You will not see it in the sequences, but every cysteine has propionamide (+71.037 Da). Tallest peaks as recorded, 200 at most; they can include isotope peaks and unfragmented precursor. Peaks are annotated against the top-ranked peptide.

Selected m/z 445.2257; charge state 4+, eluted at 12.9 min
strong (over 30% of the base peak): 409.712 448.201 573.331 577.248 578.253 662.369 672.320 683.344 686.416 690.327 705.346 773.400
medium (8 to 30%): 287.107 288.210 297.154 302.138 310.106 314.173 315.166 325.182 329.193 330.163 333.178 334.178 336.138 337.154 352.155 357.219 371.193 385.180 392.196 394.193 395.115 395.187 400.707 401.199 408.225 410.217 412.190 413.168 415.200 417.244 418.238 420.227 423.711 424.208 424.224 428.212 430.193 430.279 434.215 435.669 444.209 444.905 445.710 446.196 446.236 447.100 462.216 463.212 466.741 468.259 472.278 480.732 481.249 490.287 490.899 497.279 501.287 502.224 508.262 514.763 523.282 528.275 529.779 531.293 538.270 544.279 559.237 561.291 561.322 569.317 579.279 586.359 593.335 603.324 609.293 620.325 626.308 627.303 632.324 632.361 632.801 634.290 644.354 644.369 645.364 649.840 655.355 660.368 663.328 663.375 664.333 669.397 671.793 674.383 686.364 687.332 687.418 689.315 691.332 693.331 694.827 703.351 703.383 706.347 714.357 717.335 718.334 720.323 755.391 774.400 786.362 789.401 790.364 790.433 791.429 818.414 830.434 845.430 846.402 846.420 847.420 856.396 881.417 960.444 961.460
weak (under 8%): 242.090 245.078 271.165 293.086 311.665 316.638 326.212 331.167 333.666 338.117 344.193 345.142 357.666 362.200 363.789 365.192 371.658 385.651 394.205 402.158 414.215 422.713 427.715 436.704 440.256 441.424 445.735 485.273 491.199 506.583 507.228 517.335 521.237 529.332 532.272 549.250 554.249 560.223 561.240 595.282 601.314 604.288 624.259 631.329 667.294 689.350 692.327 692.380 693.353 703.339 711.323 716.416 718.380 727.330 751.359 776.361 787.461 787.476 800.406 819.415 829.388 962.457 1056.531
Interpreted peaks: 315.166: y3-H2O, 333.178: y3, 333.666: b6-NH3++, 334.178: y3 isotope, 400.707: y7-H2O++, 401.199: y7-NH3++, 409.712: y7++, 410.217: y7++ isotope, 415.200: b7-NH3++, 423.711: b7++, 444.209: y4-H2O, 462.216: y4, 466.741: y8++, 480.732: b8++, 497.279: b4, 528.275: b9-H2O++, 559.237: y5-H2O, 560.223: y5-NH3, 577.248: y5, 578.253: y5 isotope, 601.314: b10++, 609.293: b5-NH3, 683.344: b6, 687.332: y6-H2O, 705.346: y6, 706.347: y6 isotope, 714.357: b12-H2O++, 800.406: y7-H2O, 818.414: y7, 819.415: y7 isotope, 829.388: b7-NH3, 846.402: b7, 960.444: b8
Top hit: DKRPEGYNLKDEEGK, almost certain
Mods: none
Calculated mass: 1776.8642 Da
Error: +5.3 ppm
Intensity explained: 25%
Observed mass: 1776.874 Da

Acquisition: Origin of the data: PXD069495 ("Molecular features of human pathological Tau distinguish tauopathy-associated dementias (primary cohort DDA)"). Source organism: Homo sapiens. Sample details: material: cerebral cortex; clinical group: chronic traumatic encephalopathy; extract: sarkosyl-insoluble fraction. Digestion protease: trypsin. The instrument used was timsTOF Pro.